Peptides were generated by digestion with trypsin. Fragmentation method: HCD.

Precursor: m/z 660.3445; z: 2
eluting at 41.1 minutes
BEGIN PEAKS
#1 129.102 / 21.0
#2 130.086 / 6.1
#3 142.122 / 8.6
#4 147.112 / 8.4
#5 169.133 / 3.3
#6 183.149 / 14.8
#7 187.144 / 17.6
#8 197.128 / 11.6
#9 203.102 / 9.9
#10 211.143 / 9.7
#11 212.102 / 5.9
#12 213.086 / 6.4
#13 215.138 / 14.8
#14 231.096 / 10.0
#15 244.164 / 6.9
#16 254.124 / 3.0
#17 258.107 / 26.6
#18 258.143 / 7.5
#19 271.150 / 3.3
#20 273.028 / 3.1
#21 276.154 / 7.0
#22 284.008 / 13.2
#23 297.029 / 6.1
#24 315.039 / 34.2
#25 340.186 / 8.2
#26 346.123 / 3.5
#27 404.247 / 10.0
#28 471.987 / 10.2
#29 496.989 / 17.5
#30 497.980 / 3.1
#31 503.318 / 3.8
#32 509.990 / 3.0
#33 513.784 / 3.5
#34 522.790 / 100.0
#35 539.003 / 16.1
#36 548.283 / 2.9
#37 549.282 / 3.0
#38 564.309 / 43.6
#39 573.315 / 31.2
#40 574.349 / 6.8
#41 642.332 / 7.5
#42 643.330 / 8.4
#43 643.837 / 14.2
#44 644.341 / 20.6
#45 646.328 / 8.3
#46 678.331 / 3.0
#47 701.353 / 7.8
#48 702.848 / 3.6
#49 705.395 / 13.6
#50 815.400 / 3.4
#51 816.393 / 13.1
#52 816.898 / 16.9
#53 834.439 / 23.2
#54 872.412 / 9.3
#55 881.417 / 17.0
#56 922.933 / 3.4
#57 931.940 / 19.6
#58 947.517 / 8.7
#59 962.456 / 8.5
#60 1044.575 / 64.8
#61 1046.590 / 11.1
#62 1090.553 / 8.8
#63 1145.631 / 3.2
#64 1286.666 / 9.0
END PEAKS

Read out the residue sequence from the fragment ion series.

The precursor has m/z 660.3445 and charge 2+, which gives a neutral mass of 1318.674 Da.

y series (read from the C-terminus; start 19.018, water plus a proton):
y1 147.112: +128.094 = K
y2 276.154: +129.042 = E
y3 404.247: +128.093 = K
y4 503.318: +99.071 = V
y5 574.349: +71.031 = A
y6 705.395: +131.046 = M
y7 834.439: +129.044 = E
y8 947.517: +113.078 = L/I
y9 1044.575: +97.058 = P
y10 1145.631: +101.056 = T
MH+ exceeds the last y ion by 174.05, corresponding to a gap consistent with S + S

Result: [174.05 Da]TPLEMAVKEK, incomplete where a mass is shown. I and L are not distinguished.

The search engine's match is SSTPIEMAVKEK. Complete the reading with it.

SS weighs 174.064, for the gap of 174.05.
Calculated mass 1318.680 Da; observed 1318.674 Da.

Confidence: 0.99
Annotated peaks: 129.102 = y1-H2O, 130.086 = y1-NH3, 147.112 = y1, 183.149 = internal-PI-CO, 211.143 = internal-PI, 258.107 = b3-H2O, 258.143 = y2-H2O, 276.154 = y2, 340.186 = internal-PIE, 404.247 = y3, 503.318 = y4, 513.784 = y9-H2O²⁺, 522.790 = y9²⁺, 564.309 = y10-H2O²⁺, 573.315 = y10²⁺, 574.349 = y5, 705.395 = y6, 834.439 = y7, 947.517 = y8, 1044.575 = y9, 1145.631 = y10